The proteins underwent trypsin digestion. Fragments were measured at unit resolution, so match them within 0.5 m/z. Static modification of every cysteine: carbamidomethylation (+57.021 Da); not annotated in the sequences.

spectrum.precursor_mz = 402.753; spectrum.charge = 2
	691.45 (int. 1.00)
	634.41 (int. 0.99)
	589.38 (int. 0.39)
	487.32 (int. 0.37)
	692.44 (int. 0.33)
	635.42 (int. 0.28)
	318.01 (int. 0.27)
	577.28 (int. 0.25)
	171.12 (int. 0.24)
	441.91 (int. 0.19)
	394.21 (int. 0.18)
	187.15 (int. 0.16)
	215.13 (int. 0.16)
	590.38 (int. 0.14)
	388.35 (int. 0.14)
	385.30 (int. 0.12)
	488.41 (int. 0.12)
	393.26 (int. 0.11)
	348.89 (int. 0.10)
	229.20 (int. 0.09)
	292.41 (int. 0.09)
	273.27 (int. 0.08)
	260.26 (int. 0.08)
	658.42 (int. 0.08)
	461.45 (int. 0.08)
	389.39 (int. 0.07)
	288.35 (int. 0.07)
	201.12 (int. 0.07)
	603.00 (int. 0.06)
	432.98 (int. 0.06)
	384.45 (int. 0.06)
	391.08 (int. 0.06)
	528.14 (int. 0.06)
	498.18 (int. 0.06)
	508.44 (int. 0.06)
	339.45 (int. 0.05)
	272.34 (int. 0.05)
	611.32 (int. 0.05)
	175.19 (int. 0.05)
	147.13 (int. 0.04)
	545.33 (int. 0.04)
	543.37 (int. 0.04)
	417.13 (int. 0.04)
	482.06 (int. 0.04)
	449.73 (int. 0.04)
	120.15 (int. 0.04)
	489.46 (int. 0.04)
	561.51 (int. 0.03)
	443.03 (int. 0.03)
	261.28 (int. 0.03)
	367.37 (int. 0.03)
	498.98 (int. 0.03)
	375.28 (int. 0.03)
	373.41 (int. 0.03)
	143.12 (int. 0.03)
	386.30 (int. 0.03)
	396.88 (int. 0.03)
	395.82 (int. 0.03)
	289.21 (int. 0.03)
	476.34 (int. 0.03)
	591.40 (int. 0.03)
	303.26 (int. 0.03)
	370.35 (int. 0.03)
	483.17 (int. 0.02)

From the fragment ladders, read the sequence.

The precursor ion at m/z 402.753 carries charge 2+, so its neutral mass is 803.491 Da.

y series, read from the C-terminus, beginning at water plus a proton (19.018):
y1 147.13: +128.11 = K/Q
y2 260.26: +113.13 = L/I
y3 388.35: +128.09 = K/Q
y4 487.32: +98.97 = V
y5 634.41: +147.09 = F
y6 691.45: +57.04 = G
How far from the last y ion to MH+? 113.05 = L/I

b series, read from the N-terminus, beginning at a proton (1.007):
b2 171.12: +170.11 = tentatively A + V, or G + L/I, order unknown
b ion 545.33: +374.21 = a stretch of undetermined residues
b ion 658.42: +113.09 = L/I
From the last b ion up to MH+ less water: 128.07 = K/Q

The peptide matched here is IGFVQIK; its mass is calculated as 803.491 Da. The mass differences alone cannot distinguish L from I or K from Q.

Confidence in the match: 0.99
Matched peaks:
* 147.13 = y1+
* 260.26 = y2+
* 388.35 = y3+
* 487.32 = y4+
* 634.41 = y5+
* 691.45 = y6+
* 171.12 = b2+
* 545.33 = b5+
* 658.42 = b6+
* 143.12 = a2+
* 318.01 = y5++ or b3+
* 120.15 = imm F
* 488.41 = y4+ 13C
* 635.42 = y5+ 13C
* 692.44 = y6+ 13C